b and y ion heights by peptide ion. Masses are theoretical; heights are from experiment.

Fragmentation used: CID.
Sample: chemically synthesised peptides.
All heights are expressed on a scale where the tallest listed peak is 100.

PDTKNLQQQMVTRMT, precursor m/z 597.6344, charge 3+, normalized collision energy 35
{213.087, 7} b2
{251.106, 3} y2
{314.135, 8} b3
{335.182, 2} b6++
{369.685, 3} y6++
{399.211, 9} b7++
{407.207, 19} y3
{433.715, 4} y7++
{442.230, 9} b4
{463.241, 15} b8++
{497.744, 9} y8++
{508.255, 68} y4
{527.270, 28} b9++
{556.273, 7} b5
{561.773, 8} y9++
{607.323, 100} y5
{618.315, 2} y10++
{642.324, 14} b11++
{669.357, 16} b6
{675.337, 2} y11++
{692.848, 3} b12++
{738.364, 85} y6
{739.384, 43} y12++
{770.899, 36} b13++
{789.908, 74} y13++
{797.415, 27} b7
{836.419, 33} b14++
{847.422, 43} y14++
{866.422, 36} y7
{925.474, 11} b8
{994.481, 12} y8
{1053.532, 2} b9

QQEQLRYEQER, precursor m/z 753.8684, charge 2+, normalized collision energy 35
{257.124, 2} b2
{304.162, 4} y2
{362.667, 1} y5++
{386.167, 5} b3
{392.209, 1} b6++
{432.220, 63} y3
{440.717, 1} y6++
{473.741, 3} b7++
{497.259, 23} y7++
{514.226, 2} b4
{561.263, 100} y4
{625.810, 17} y9++
{627.310, 3} b5
{666.813, 11} b10++
{689.839, 17} y10++
{724.326, 68} y5
{783.411, 12} b6
{880.427, 4} y6
{946.474, 8} b7
{993.511, 4} y7
{1075.517, 46} b8
{1121.570, 5} y8
{1203.575, 6} b9
{1250.612, 1} y9
{1332.618, 46} b10

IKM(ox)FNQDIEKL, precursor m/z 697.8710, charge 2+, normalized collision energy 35
{242.186, 18} b2
{260.197, 28} y2
{325.670, 6} b5++
{389.239, 30} y3
{447.213, 2} b7++
{502.324, 35} y4
{503.755, 8} b8++
{536.290, 11} b4
{568.276, 6} b9++
{577.282, 4} y9++
{617.350, 17} y5
{632.324, 38} b10++
{641.329, 88} y10++
{650.333, 8} b5
{745.409, 9} y6
{778.392, 12} b6
{859.452, 24} y7
{893.419, 50} b7
{1006.503, 87} b8
{1135.545, 100} b9
{1153.556, 79} y9

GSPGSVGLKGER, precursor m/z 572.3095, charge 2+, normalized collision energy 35
{175.119, 3} y1
{361.183, 5} y3
{423.246, 2} y8++
{451.756, 2} y9++
{485.235, 2} b6
{489.278, 4} y4
{500.283, 100} y10++
{543.799, 2} y11++
{602.362, 2} y5
{655.341, 1} b8
{659.383, 12} y6
{758.452, 4} y7
{783.436, 1} b9
{845.484, 2} y8
{902.505, 4} y9
{969.500, 6} b11
{999.558, 2} y10

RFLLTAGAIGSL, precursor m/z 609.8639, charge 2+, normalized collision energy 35
{219.134, 7} y2
{276.155, 18} y3
{304.177, 2} b2
{380.229, 2} b7++
{389.239, 20} y4
{415.748, 11} b8++
{417.261, 8} b3
{460.277, 5} y5
{472.290, 27} b9++
{500.801, 28} b10++
{517.298, 13} y6
{530.345, 100} b4
{544.317, 95} b11++
{588.335, 22} y7
{631.393, 13} b5
{689.383, 17} y8
{702.430, 21} b6
{759.451, 7} b7
{802.467, 7} y9
{830.488, 63} b8
{915.551, 2} y10
{943.572, 80} b9
{1000.594, 20} b10
{1087.626, 8} b11

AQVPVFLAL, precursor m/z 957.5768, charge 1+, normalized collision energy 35
{299.171, 1} b3
{463.292, 2} y4
{495.293, 5} b5
{642.361, 17} b6
{659.413, 71} y6
{755.445, 75} b7
{758.481, 13} y7
{826.482, 100} b8

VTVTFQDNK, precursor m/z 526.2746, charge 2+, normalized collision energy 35
{201.123, 26} b2
{252.624, 1} y4++
{261.156, 16} y2
{300.192, 3} b3
{376.183, 19} y3
{376.682, 4} y6++
{401.239, 19} b4
{426.217, 32} y7++
{476.740, 10} y8++
{504.241, 35} y4
{548.308, 5} b5
{651.310, 46} y5
{676.366, 11} b6
{752.357, 91} y6
{791.393, 17} b7
{851.426, 100} y7
{905.436, 8} b8
{952.473, 12} y8

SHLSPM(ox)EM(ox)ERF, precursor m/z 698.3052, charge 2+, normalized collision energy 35
{225.098, 50} b2
{322.187, 4} y2
{338.182, 67} b3
{425.214, 38} b4
{451.230, 2} y3
{486.202, 8} y7++
{586.260, 4} y9++
{598.265, 8} y4
{615.766, 17} b10++
{654.789, 13} y10++
{669.302, 4} b6
{727.308, 4} y5
{798.345, 4} b7
{874.343, 2} y6
{945.380, 2} b8
{971.396, 77} y7
{1058.428, 100} y8
{1074.423, 4} b9
{1171.512, 58} y9

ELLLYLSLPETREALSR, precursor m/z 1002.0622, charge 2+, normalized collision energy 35
{356.218, 11} b3
{375.235, 3} y3
{446.272, 37} y4
{469.302, 8} b4
{529.783, 8} y9++
{575.315, 15} y5
{586.325, 9} y10++
{629.841, 5} y11++
{632.365, 10} b5
{686.383, 13} y12++
{714.909, 1} b12++
{731.416, 8} y6
{745.449, 10} b6
{767.915, 15} y13++
{779.430, 4} b13++
{814.948, 24} b14++
{824.457, 18} y14++
{832.482, 62} b7
{871.490, 4} b15++
{880.999, 19} y15++
{937.541, 100} y16++
{945.566, 9} b8
{961.506, 5} y8
{1042.618, 46} b9
{1058.559, 41} y9
{1171.661, 10} b10
{1258.675, 18} y11
{1371.759, 16} y12
{1428.810, 8} b12
{1534.822, 10} y13
{1557.852, 30} b13
{1628.889, 3} b14
{1647.906, 3} y14
{1741.974, 8} b15
{1760.990, 3} y15
{1829.005, 18} b16

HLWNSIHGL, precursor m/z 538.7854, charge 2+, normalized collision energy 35
{189.123, 1} y2
{251.150, 53} b2
{326.182, 33} y3
{413.714, 2} y7++
{437.230, 8} b3
{439.266, 3} y4
{444.727, 100} b7++
{470.256, 2} y8++
{473.238, 43} b8++
{526.298, 5} y5
{551.273, 3} b4
{638.305, 7} b5
{640.341, 14} y6
{751.389, 35} b6
{826.421, 85} y7
{888.448, 2} b7
{939.505, 14} y8
{945.469, 2} b8

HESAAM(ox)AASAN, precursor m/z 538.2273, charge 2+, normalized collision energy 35
{204.098, 14} y2
{291.130, 39} y3
{357.647, 2} b7++
{362.167, 14} y4
{393.166, 41} b8++
{425.178, 5} b4
{433.204, 20} y5
{436.682, 39} b9++
{472.201, 70} b10++
{496.215, 14} b5
{580.240, 9} y6
{643.250, 27} b6
{714.288, 25} b7
{785.325, 100} b8
{872.357, 48} b9
{943.394, 98} b10

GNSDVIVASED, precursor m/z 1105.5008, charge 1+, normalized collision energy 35
{473.199, 5} b5
{520.225, 6} y5
{586.283, 14} b6
{633.309, 24} y6
{685.352, 52} b7
{756.389, 67} b8
{843.421, 37} b9
{847.404, 3} y8
{972.463, 100} b10
{1048.479, 7} y10

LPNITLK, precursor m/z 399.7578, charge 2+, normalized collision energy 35
{147.113, 2} y1
{211.144, 6} b2
{325.187, 2} b3
{343.216, 100} y6++
{361.245, 4} y3
{438.271, 1} b4
{474.329, 3} y4
{539.319, 1} b5
{588.372, 24} y5
{652.403, 3} b6
{685.424, 44} y6

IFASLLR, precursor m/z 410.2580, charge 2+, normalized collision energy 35
{175.119, 1} y1
{261.160, 37} b2
{288.203, 3} y2
{332.197, 10} b3
{353.716, 2} y6++
{401.287, 27} y3
{488.319, 14} y4
{532.313, 2} b5
{559.356, 100} y5
{706.425, 10} y6